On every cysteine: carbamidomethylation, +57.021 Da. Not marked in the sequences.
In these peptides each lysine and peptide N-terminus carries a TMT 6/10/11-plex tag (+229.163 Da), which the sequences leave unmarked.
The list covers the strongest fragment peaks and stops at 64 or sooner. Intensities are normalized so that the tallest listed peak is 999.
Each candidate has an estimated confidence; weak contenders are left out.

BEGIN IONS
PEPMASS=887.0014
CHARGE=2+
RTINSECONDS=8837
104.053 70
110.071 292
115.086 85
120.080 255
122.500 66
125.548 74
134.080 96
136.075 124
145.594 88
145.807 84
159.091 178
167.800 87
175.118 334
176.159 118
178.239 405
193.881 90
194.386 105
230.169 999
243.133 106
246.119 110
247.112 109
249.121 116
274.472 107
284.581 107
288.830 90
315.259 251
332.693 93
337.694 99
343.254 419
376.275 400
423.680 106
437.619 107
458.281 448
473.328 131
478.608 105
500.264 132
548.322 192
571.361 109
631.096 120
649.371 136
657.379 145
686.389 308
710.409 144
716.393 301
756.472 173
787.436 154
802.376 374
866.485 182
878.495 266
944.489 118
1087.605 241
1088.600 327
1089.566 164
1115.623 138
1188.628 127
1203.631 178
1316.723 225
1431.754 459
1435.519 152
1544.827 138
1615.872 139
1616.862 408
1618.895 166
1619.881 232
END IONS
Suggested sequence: LDLDTTEAVVAGIAR
Confidence: 0.99
Close rivals: nothing close
Formula: C74[13C]4H134N19[15N]O26
Calculated mass: 1771.9883 Da
Matched intensity: 32%
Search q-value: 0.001
Protein: Trifunctional purine biosynthetic protein adenosine-3 (GART, A0ABI7YY15)
Position in protein: 543-557
Stretches of unproven order: T6-E7, A8-A14
Peak assignments:
175.118,y1
230.169,intact tag
315.259,a1
343.254,b1
458.281,b2
571.361,b3
686.389,b4
756.472,y8
787.436,b5
878.495,parent-NH3^2
1087.605,y11
1088.600,y11+i

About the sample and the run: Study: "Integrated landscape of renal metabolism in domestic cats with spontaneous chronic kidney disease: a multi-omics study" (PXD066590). Sampled organism(s): Felis catus. The study profiles metabolic reprogramming in the kidneys of domestic cats with spontaneous chronic kidney disease, comparing healthy controls, early-stage (IRIS 1/2) and late-stage (IRIS 3/4) CKD. Renal cortex and medulla proteomes were measured with TMT 6-plex multiplexing, with pooled reference channels in every set, alongside serum metabolomics and tissue RNA-seq. Sample conditions: material: kidney cortex. Enzyme: trypsin. MS used: Orbitrap Fusion Lumos.